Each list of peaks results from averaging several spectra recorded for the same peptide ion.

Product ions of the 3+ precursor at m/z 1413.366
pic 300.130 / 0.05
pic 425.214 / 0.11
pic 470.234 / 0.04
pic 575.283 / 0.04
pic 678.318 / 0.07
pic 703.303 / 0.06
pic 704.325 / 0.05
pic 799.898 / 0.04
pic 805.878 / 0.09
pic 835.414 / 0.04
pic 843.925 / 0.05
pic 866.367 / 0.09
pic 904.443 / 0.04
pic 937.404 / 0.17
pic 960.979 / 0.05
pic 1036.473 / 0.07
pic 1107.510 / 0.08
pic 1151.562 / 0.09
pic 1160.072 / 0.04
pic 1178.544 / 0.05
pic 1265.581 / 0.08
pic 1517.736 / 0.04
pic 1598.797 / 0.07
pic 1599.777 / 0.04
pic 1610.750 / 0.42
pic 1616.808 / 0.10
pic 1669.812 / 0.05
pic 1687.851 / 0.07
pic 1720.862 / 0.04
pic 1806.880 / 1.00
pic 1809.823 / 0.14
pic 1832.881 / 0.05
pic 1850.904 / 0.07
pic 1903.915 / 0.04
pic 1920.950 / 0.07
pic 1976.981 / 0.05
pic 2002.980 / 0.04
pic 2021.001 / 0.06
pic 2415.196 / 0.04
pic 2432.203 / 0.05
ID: QIADDYQQALRDVVAYAVQNGIPVPTFSAAVAYYDSYR
Match confidence: good
Competing matches: nothing close
Modified residues: none
Calculated monoisotopic mass: 4237.0756 Da
Intensity explained: 81%
Peak labels: {"1806.88": "y16", "1610.75": "y14", "937.40": "y7", "425.21": "y3", "805.88": "y14 2+", "866.37": "y6", "1151.56": "b21-NH3 2+", "1107.51": "y9", "1265.58": "y11", "1036.47": "y8", "1598.80": "b14-NH3", "1920.95": "b17", "703.30": "y5", "300.13": "int QNG", "1832.88": "b16-NH3", "1669.81": "b15-NH3", "1976.98": "y18", "960.98": "b17 2+", "2432.20": "b22", "1178.54": "y10", "843.93": "b15 2+", "1599.78": "b14-NH3 M+1", "835.41": "b15-NH3 2+", "1160.07": "b21 2+", "2002.98": "b18-NH3", "2415.20": "b22-NH3", "1903.92": "b17-NH3", "799.90": "b14-NH3 2+", "575.28": "int PTFSAA"}

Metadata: The sample was prepared from Escherichia coli. Fragmentation used: HCD.